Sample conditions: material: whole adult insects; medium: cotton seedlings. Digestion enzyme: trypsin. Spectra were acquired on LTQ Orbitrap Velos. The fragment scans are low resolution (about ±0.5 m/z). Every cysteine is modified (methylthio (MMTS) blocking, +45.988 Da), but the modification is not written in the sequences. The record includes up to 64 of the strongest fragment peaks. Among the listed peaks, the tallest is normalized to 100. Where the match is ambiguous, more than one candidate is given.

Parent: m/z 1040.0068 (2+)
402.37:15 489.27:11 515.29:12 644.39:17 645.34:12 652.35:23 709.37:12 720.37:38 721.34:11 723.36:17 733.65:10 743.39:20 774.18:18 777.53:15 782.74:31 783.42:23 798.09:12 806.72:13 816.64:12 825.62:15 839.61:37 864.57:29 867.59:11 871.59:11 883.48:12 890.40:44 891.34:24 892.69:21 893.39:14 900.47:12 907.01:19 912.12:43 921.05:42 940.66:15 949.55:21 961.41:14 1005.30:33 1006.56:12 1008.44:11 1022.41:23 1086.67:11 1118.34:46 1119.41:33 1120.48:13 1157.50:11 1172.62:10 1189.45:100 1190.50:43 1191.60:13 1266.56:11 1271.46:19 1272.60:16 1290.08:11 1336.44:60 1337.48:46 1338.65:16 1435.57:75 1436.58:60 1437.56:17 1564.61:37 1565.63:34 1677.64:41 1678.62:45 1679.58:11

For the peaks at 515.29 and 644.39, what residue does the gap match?
A residue mass of 129.04, that of glutamate (E), matches the observed gap of 129.10.

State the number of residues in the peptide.
A total of 18 residues.

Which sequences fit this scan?
YRDIGDGLDLAFVELYGY - confident, 99%

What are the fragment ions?
- 515.29: y(4)
- 644.39: y(5)
- 720.37: b(6)
- 721.34: b(6) isotope
- 743.39: y(6)
- 782.74: b(14)++
- 839.61: b(15)++
- 890.40: b(8) or y(7)
- 921.05: b(16)++
- 949.55: b(17)++ or y(17)-H2O++
- 961.41: y(8)
- 1005.30: b(9)
- 1118.34: b(10)
- 1119.41: b(10) isotope
- 1189.45: y(10)
- 1190.50: y(10) isotope
- 1336.44: b(12)
- 1337.48: b(12) isotope
- 1435.57: b(13)
- 1436.58: b(13) isotope
- 1564.61: b(14)
- 1565.63: b(14) isotope
- 1677.64: b(15)
- 1678.62: b(15) isotope